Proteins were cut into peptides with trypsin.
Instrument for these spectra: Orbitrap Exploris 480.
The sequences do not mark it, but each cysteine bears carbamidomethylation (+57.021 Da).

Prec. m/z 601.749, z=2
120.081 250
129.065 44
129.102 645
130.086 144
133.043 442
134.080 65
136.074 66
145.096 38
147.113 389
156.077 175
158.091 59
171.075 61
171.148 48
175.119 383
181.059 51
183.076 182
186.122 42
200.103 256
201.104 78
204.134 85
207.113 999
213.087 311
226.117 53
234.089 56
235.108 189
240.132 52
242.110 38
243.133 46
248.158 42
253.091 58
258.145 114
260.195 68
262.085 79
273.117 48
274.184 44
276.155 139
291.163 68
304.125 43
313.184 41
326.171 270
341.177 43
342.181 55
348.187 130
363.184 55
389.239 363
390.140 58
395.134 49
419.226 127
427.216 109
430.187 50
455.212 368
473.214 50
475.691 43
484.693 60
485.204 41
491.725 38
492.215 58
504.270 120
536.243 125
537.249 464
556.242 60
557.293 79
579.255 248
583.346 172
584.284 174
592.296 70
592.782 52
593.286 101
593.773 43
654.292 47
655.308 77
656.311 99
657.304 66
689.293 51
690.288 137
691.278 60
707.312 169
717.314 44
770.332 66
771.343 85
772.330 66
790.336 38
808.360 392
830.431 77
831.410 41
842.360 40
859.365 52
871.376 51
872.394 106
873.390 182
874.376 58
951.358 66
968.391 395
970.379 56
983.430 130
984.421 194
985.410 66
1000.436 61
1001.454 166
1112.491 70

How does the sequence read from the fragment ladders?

Precursor neutral mass is 1201.483 Da (m/z 601.749, charge state 2+).

y series from the C-terminal end, starting value H2O + H+ (19.018):
y1 147.113: +128.095 = K
y2 204.134: +57.021 = G
y3 291.163: +87.029 = S
y4 348.187: +57.024 = G
y5 419.226: +71.039 = A
y6 579.255: +160.029 = C(+57.02)
y7 707.312: +128.057 = Q
y8 808.360: +101.048 = T
y9 968.391: +160.031 = C(+57.02)
Step from the final y ion to the whole peptide (MH+): 234.10 = a gap that could be A + Y, or F + S, or H + P

Stepping through the b ions from the N-terminus, beginning from a proton (1.007):
b2 235.108: +234.101 = a gap that could be A + Y, or F + S, or H + P
b3 395.134: +160.026 = C(+57.02)

Result: <gap 234.101>CTQCAGSGK, incomplete where a mass is shown.

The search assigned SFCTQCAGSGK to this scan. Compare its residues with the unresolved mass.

SF weighs 234.100, for the gap of 234.101.
Calculated mass 1201.486 Da; observed 1201.483 Da.

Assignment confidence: 99%
Labelled peaks: 207.113 (a2); 129.102 (y1-18); 133.043 (Imm-C(cam)); 968.391 (y9); 808.360 (y8); 147.113 (y1); 120.081 (Imm-F); 579.255 (y6); 235.108 (b2); 707.312 (y7); 130.086 (y1-17); 690.288 (y7-17); 348.187 (y4); 419.226 (y5); 204.134 (y2); 291.163 (y3); 951.358 (y9-17); 484.693 (y9^2+); 390.140 (internal CTQ); 395.134 (b3); 273.117 (internal AGSG); 475.691 (y9-18^2+); 186.122 (y2-18)